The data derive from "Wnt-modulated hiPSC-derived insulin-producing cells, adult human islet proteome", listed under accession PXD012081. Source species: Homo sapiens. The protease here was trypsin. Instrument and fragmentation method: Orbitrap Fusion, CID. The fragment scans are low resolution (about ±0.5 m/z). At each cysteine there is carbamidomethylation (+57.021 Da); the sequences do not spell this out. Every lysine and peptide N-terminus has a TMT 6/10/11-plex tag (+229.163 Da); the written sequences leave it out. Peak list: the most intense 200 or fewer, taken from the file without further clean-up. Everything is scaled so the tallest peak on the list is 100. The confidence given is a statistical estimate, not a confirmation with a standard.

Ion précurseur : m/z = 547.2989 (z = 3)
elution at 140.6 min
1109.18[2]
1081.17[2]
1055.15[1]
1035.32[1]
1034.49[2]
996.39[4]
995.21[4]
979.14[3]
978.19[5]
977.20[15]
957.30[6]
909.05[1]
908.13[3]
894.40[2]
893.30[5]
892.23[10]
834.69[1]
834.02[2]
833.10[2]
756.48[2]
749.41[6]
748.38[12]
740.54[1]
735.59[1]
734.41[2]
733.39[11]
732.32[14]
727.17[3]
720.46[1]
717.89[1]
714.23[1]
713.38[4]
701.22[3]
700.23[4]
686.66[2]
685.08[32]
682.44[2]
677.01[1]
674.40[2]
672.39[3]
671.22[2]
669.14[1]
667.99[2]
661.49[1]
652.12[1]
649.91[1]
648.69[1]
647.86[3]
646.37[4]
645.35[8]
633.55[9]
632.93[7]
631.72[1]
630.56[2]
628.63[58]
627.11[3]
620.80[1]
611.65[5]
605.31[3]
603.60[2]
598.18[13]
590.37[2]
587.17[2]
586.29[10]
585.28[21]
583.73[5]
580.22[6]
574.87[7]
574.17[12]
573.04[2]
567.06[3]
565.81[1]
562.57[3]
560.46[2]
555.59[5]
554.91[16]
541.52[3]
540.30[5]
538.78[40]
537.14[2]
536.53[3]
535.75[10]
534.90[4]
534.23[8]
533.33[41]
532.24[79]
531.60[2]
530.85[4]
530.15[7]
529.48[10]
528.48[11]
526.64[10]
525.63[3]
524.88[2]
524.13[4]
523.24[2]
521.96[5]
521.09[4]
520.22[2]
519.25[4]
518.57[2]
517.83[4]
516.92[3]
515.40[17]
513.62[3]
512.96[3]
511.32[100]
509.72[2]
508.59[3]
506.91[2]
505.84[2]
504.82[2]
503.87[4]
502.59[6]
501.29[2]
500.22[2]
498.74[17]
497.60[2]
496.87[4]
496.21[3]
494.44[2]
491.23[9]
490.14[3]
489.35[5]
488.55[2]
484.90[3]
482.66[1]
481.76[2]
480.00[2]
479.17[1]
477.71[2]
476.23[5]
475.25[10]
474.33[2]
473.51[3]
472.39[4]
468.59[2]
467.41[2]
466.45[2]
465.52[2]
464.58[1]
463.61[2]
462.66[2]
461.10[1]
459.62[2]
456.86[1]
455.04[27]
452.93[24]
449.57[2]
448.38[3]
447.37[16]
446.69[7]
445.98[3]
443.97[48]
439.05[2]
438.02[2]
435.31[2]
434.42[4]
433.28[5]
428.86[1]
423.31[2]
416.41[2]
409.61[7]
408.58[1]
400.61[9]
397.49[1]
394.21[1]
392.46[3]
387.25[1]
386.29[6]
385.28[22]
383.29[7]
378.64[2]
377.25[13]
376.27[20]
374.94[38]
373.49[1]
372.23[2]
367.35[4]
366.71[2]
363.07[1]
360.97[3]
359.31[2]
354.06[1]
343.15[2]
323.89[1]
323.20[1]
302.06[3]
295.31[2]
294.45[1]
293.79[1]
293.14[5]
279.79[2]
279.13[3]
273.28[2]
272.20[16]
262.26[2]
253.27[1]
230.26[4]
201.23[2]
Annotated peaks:
272.20,y2 +PR
385.28,y3 +L
532.24,y4 +F
645.35,y5 +L
732.32,y6 +S
892.23,y7 +C
528.48,y8^2+ +Y
585.28,b3 +QNI
748.38,b4 +Y
374.94,b4^2+
498.74,b6^2+ +CS
554.91,b7^2+ +L
628.63,b8^2+ +F
685.08,b9^2+ +L
455.04,b5^2+ or b2-NH3
386.29,y3 isotope
586.29,b3 isotope
646.37,y5 isotope
749.41,b4 isotope
893.30,y7 isotope
Likeliest peptide: QNIYCSLFLPR
How sure: 0.99
Close rivals: none
Elemental formula: C72[13C]4H119N18[15N]O19S | Theoretical neutral mass: 1638.8755 Da | Precursor mass error: -0.4 ppm | Bond coverage: 7 of 10 | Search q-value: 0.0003 | Protein's organism: Homo sapiens | Observed mass: 1638.875 Da | Order taken from the database: Q1-I3, P10-R11